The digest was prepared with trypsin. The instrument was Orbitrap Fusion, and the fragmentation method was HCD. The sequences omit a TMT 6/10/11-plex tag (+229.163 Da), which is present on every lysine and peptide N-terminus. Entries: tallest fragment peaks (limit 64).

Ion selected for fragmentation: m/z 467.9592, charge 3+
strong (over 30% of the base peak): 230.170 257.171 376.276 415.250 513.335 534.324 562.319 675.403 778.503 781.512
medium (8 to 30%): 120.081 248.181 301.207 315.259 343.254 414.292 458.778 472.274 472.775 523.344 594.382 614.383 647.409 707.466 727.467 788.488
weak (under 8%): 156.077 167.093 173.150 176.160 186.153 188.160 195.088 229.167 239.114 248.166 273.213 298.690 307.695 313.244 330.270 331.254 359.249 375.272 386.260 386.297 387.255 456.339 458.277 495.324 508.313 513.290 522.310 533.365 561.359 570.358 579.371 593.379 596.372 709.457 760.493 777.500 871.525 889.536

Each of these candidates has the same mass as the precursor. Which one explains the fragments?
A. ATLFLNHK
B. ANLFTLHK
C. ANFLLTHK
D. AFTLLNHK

Selected: C, ANFLLTHK.

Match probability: 0.99
Fragment assignments: 120.081 is Imm-F; 230.170 is intact tag; 239.114 is int. TH; 257.171 is y2(2+); 273.213 is a1; 298.690 is y3-H2O(2+); 301.207 is b1; 307.695 is y3(2+); 359.249 is y1-NH3; 376.276 is y1; 387.255 is a2; 415.250 is b2; 495.324 is y2-H2O; 513.335 is y2; 534.324 is a3; 562.319 is b3; 596.372 is y3-H2O; 614.383 is y3; 647.409 is a4; 675.403 is b4; 709.457 is y4-H2O; 727.467 is y4; 760.493 is a5; 788.488 is b5; 871.525 is b6-H2O; 889.536 is b6